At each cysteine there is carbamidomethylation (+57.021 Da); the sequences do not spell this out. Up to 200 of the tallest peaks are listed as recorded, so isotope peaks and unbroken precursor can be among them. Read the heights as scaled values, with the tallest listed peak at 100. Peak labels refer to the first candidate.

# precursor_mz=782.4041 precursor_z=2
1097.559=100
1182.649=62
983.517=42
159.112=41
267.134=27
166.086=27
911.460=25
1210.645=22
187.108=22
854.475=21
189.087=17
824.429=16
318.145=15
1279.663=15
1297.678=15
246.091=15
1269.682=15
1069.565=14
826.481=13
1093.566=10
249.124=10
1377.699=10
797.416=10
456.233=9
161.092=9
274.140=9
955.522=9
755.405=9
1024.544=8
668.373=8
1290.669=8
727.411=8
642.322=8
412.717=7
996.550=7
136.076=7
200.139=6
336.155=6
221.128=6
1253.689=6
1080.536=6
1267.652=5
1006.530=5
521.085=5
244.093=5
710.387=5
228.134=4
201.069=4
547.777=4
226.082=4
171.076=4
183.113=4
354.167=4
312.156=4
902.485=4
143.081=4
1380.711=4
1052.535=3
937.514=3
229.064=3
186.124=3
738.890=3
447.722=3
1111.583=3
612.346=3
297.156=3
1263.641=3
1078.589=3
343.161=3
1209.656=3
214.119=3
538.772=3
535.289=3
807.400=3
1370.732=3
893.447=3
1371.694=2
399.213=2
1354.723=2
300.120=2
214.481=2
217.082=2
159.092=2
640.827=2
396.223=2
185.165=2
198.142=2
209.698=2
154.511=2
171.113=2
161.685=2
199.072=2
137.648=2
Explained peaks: 159.112 = a2 | 161.092 = internal ST-CO | 166.086 = y1 | 171.076 = internal ST-H2O | 187.108 = b2 | 189.087 = internal ST | 200.139 = internal NI-CO | 226.082 = internal EN-H2O | 228.134 = internal NI | 244.093 = internal EN | 249.124 = y2-H2O | 267.134 = y2 | 274.140 = b3 | 300.120 = internal SPD | 336.155 = y3-H2O | 343.161 = internal VEN | 354.167 = y3 | 640.827 = b12-NH3^2 | 642.322 = b6 | 710.387 = internal PDRIVE | 727.411 = a7 | 738.890 = y13^2 | 755.405 = b7 | 826.481 = a8 | 854.475 = b8 | 955.522 = a9 | 983.517 = b9 | 1069.565 = a10 | 1078.589 = y9 | 1080.536 = b10-NH3 | 1097.559 = b10 | 1182.649 = a11 | 1210.645 = b11 | 1269.682 = a12 | 1279.663 = b12-H2O | 1290.669 = y11 | 1297.678 = b12 | 1377.699 = y12 | 1380.711 = b13-H2O
Candidate: SVSPDRIVENISTF, 99%
Mods: none
Theoretical neutral mass: 1562.7940 Da
Precursor error: -0.2 ppm
Bonds covered: 12 of 13
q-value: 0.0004
Taxon: Caenorhabditis elegans
Neutral mass: 1562.794 Da
Termini: one end was not made by the enzyme
Stretches of unproven order: P4-D5

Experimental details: The sample material stems from Caenorhabditis elegans. Conditions of this sample: strain: syp-4::ha(ie29); gfp::cosa-1(meIs8); genotype: HA-tagged SYP-4, GFP-tagged COSA-1; material: meiotic nuclei from germline; time: young adult (48 hours after L1); medium: peptone-enriched nematode growth medium with E. coli OP50; treatment: bait: anti-HA antibody (SYP-4::HA); extract: anti-HA immunoprecipitation, in-gel digestion. Peptides were generated by digestion with chymotrypsin.